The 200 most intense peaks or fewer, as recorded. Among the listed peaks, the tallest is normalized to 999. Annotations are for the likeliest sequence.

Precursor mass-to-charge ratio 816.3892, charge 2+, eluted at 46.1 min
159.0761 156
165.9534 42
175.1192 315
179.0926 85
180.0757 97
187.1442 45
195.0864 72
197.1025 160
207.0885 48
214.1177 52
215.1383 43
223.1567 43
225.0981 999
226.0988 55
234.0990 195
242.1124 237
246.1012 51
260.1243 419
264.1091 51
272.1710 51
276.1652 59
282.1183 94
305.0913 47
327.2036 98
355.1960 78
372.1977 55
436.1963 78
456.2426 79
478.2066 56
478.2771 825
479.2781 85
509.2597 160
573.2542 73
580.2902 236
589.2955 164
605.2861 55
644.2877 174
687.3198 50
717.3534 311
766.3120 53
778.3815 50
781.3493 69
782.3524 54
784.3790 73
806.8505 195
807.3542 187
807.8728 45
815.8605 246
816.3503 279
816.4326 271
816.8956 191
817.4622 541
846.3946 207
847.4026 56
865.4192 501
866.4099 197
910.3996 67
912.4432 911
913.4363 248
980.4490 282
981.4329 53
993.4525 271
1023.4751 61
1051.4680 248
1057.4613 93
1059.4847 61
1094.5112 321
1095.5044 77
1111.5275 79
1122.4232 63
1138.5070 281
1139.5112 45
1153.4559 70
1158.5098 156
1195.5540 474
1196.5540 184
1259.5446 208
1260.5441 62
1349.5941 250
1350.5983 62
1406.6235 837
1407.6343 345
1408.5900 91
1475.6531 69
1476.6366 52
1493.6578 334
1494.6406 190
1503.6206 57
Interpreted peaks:
m/z 175.1192: y1
m/z 436.1963: y3
m/z 573.2542: y4
m/z 644.2877: y5
m/z 781.3493: y6
m/z 910.3996: y7
m/z 1057.4613: y8
m/z 1158.5098: y9
m/z 1259.5446: y10
m/z 159.0761: b2
m/z 260.1243: b3
m/z 372.1977: y3-CH4SO
m/z 509.2597: y4-CH4SO
m/z 580.2902: y5-CH4SO
m/z 717.3534: y6-CH4SO
m/z 846.3946: y7-CH4SO
m/z 1094.5112: y9-CH4SO
m/z 1195.5540: y10-CH4SO
m/z 242.1124: b3-H2O
m/z 355.1960: b4-H2O
m/z 456.2426: b5-H2O
m/z 784.3790: prec-CH4SO^2
m/z 807.8728: prec-NH3^2
m/z 782.3524: y6 iso1
m/z 847.4026: y7-CH4SO iso1
m/z 1196.5540: y10-CH4SO iso1
m/z 1260.5441: y10 iso1
Proposed peptide: TGTITTFEHAHNM[Oxidation]R, confident, 99%
Molecular formula: C68H106N22O23S | Calculated monoisotopic mass: 1630.7522 Da | Intensity explained: 28% | Protein: Elongation factor 2 (EEF2, P13639) | Residues: 482-495 | Protein's organism: Homo sapiens | Stretches of unproven order: T1-G2, N12-M13

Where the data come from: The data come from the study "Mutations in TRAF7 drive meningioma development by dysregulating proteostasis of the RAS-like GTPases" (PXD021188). The biological source of the sample is Homo sapiens. Recorded for this sample: material: primary meningeal cells; extract: tryptic digest, total proteome. The sample was digested using trypsin. The instrument used was Q Exactive HF.